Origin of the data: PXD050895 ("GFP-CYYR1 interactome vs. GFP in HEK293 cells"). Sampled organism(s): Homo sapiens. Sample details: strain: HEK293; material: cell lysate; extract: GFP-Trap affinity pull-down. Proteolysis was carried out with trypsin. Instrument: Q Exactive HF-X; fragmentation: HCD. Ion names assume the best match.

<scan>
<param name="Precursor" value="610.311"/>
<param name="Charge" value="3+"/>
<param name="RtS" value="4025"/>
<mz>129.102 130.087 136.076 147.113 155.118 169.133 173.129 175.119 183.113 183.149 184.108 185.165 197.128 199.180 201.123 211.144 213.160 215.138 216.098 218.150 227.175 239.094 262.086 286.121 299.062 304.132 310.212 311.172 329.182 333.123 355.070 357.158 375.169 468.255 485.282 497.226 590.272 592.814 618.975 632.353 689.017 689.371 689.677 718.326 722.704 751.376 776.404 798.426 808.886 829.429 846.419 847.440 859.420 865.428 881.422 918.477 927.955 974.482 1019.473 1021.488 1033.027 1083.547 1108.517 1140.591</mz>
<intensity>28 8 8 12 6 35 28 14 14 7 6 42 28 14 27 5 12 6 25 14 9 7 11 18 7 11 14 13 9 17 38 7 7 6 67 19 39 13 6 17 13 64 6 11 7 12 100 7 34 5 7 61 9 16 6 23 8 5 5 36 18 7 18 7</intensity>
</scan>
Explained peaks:
ion	m/z
a2	185.17
y13 2+	808.89
y1-H2O	129.10
y2-NH3	201.12
y14 2+	865.43
y2	218.15
b2	213.16
y12 2+	751.38
y1	147.11
immonium Y	136.08
y1-NH3	130.09
Possible peptides: {"VLDQYEREGFNFLAK": "90%"}
Mods: none
Elemental formula: C84H125N21O25
Intensity explained: 18%
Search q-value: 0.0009
Organism: Homo sapiens